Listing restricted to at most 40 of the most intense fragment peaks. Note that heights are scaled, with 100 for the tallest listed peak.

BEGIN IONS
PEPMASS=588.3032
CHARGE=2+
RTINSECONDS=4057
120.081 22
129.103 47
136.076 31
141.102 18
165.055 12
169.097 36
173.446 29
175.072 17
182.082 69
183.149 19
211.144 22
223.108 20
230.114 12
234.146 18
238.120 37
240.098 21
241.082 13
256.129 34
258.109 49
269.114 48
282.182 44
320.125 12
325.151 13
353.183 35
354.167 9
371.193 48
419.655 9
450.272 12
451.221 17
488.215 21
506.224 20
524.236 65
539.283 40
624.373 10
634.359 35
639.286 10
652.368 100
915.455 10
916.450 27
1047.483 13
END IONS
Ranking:
  QEIPLAPASSY	0.99
Monoisotopic mass: 1174.5870 Da | Error: +4.1 ppm | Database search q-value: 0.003 | Protein: InaD-like protein (PATJ, Q8NI35) | Residues: 1394-1404 | Taxon: Homo sapiens | Neutral mass: 1174.592 Da
Assignments: 182.082 = y1, 269.114 = y2, 524.236 = y5, 258.109 = b2, 371.193 = b3, 652.368 = b6, 506.224 = y5-H2O, 240.098 = b2-H2O, 241.082 = b2-NH3, 353.183 = b3-H2O, 354.167 = b3-NH3, 451.221 = b4-NH3, 634.359 = b6-H2O, 230.114 = a2, 624.373 = a6, 141.102 = int(AP-CO), 169.097 = int(AP), 175.072 = int(SS), 183.149 = int(IP-CO), 211.144 = int(IP), 238.120 = int(PAS-H2O), 256.129 = int(PAS), 282.182 = int(PLA), 450.272 = int(PLAPA), 136.076 = imm Y

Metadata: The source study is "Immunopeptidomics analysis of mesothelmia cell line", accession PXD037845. The biological material was derived from Homo sapiens. Protease treatment was omitted before the peptides were measured. For these measurements the instrument was Orbitrap Fusion.